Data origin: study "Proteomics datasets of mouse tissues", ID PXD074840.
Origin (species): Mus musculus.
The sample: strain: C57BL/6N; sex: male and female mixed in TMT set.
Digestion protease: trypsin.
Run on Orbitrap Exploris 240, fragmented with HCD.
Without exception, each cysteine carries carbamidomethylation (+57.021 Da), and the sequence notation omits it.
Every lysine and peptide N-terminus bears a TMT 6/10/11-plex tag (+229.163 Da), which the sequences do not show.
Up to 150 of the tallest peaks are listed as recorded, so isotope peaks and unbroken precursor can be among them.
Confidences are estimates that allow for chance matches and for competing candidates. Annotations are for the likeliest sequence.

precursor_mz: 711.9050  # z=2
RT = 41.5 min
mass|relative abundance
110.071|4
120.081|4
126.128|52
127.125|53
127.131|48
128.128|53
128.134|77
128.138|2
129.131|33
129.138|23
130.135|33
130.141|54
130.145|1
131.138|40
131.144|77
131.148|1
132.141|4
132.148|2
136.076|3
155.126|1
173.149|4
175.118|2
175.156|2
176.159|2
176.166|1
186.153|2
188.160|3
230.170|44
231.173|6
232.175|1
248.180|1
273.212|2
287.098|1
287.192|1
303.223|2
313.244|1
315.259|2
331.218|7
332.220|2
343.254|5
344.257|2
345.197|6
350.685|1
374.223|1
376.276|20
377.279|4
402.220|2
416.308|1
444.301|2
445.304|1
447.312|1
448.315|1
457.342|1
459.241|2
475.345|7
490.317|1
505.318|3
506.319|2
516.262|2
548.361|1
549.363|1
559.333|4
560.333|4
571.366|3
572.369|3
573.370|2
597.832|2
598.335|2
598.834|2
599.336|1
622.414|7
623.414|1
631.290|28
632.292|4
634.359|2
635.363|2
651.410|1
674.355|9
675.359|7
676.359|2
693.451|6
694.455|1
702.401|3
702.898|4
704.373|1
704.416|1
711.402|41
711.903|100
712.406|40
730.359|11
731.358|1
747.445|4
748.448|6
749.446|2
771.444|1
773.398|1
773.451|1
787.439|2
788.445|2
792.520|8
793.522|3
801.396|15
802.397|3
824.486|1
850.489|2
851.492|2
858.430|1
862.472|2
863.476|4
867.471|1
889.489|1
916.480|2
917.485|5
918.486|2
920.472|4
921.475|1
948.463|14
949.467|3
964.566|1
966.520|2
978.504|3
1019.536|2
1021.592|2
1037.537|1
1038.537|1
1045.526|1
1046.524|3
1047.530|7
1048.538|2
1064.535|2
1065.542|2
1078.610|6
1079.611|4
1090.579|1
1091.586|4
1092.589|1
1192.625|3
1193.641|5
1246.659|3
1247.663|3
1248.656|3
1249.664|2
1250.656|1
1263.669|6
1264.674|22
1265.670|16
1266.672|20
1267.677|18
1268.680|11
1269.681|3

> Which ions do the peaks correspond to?
y1 = 376.276; y2 = 475.345; y3 = 622.414; y4 = 693.451; y5 = 792.520; y7 = 964.566; y8 = 1021.592; y9 = 1078.610; b1 = 345.197; b2 = 402.220; b3 = 459.241; b4 = 516.262; b5 = 631.290; b6 = 730.359; b7 = 801.396; b8 = 948.463; b9 = 1047.530; a2 = 374.223; a7 = 773.398; a8 = 920.472; a9 = 1019.536; precursor-H2O^2 = 702.898; precursor^2 = 711.903; int. GGGD = 287.098; F immonium = 120.081; intact tag = 230.170; tag reporter = 126.128; tag reporter = 127.125; tag reporter = 127.131; tag reporter = 128.128; tag reporter = 128.134; tag reporter = 128.138; tag reporter = 129.131; tag reporter = 129.138; tag reporter = 130.135; tag reporter = 130.141; tag reporter = 130.145; tag reporter = 131.138; tag reporter = 131.144; tag reporter = 131.148; tag reporter M+1 = 132.141; tag reporter M+1 = 132.148; intact tag M+1 = 231.173; intact tag M+2 = 232.175; y1 M+1 = 377.279; y3 M+1 = 623.414; b5 M+1 = 632.292; y4 M+1 = 694.455; precursor^2 M+1 = 712.406; b6 M+1 = 731.358; y5 M+1 = 793.522; b7 M+1 = 802.397; a8 M+1 = 921.475; b8 M+1 = 949.467; b9 M+1 = 1048.538; y9 M+1 = 1079.611

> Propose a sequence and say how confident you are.
DGGGDVAFVK, 0.99

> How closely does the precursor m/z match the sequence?
The expected m/z is 711.9033, making the error +2.4 ppm.

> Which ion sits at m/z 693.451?
mz=693.451; ion=y4; description=the last 4 residues (AFVK), charge 1+

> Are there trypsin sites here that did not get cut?
No site was missed.

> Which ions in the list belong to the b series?
b1, b2, b3, b4, b5, b6, b7, b8 and b9.